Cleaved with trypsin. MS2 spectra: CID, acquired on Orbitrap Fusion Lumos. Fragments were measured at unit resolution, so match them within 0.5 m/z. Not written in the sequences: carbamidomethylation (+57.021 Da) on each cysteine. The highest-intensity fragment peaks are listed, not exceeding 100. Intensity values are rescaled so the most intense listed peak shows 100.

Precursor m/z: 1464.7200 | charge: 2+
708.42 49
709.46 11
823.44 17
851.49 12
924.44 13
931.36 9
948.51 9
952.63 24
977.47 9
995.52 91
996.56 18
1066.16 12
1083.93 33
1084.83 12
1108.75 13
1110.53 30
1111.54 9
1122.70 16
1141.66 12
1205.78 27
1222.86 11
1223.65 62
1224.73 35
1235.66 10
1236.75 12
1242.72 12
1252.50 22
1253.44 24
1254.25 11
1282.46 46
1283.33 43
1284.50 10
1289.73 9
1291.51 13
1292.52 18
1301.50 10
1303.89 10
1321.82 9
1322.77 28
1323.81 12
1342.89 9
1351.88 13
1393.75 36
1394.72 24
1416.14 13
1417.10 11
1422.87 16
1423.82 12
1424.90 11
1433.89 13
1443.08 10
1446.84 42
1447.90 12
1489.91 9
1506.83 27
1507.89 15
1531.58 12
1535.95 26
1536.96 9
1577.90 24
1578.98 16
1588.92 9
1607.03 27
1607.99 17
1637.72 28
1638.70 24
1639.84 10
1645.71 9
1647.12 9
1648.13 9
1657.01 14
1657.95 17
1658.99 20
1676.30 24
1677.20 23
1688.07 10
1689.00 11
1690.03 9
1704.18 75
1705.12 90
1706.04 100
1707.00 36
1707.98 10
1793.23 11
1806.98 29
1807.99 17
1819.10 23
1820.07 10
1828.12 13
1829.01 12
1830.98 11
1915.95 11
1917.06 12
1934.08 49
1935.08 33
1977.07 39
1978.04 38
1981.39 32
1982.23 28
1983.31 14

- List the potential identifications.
  AAVEETIHTGLTQALAVLDATDMTDEGR 99%

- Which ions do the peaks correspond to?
  708.42 y6, 709.46 y6 isotope, 823.44 y7, 851.49 b8, 924.44 y8, 952.63 b9, 977.47 y9-H2O, 995.52 y9, 996.56 y9 isotope, 1110.53 y10, 1111.54 y10 isotope, 1122.70 b11, 1205.78 b12-H2O, 1223.65 y11, 1224.73 y11 isotope, 1322.77 y12, 1351.88 b13, 1393.75 y13, 1394.72 y13 isotope, 1422.87 b14, 1423.82 b14 isotope, 1506.83 y14, 1507.89 y14 isotope, 1535.95 b15, 1536.96 b15 isotope, 1577.90 y15, 1578.98 y15 isotope, 1588.92 b16-H2O, 1607.03 b16, 1607.99 b16 isotope, 1688.07 b17-H2O, 1806.98 y17, 1807.99 y17 isotope, 1819.10 b18, 1820.07 b18 isotope, 1934.08 b19, 1935.08 b19 isotope, 1977.07 y19, 1978.04 y19 isotope

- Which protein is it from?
  Bifunctional short chain isoprenyl diphosphate synthase (H641_06438, U1FAX8), residues 325 to 352.

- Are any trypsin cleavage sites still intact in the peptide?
  It has none.